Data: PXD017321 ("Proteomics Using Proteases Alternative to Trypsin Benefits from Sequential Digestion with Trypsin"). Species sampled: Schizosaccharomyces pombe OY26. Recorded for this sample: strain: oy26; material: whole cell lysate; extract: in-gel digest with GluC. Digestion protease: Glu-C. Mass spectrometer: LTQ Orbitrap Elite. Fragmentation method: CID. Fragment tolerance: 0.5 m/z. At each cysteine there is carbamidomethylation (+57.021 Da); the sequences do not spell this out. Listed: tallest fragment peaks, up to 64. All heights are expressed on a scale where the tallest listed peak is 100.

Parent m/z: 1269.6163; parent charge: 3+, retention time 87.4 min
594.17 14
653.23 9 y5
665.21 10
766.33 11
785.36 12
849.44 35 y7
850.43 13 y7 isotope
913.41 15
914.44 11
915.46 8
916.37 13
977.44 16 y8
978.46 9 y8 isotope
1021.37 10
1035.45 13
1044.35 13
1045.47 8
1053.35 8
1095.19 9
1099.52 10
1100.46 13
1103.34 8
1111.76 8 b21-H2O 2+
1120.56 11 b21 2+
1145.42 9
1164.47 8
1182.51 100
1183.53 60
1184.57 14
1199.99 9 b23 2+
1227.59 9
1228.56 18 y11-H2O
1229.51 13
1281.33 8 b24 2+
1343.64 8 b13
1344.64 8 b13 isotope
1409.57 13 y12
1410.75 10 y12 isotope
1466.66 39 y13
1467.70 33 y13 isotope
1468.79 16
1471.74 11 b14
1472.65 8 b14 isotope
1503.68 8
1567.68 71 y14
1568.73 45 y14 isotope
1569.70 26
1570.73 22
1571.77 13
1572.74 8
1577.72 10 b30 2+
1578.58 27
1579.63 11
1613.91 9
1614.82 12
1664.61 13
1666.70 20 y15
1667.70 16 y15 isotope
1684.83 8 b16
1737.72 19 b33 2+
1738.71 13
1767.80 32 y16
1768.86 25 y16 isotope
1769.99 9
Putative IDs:
#1 VVKPATMSNNAETQVNQNITVTGYPGDKPVATM[Oxidation]WE, strong, 90%
Backbone bonds with an ion: 13 of 34 | Source protein: Glutamyl endopeptidase (sspA, P0C1U8) | Position in protein: 179-213 | Organism: Staphylococcus aureus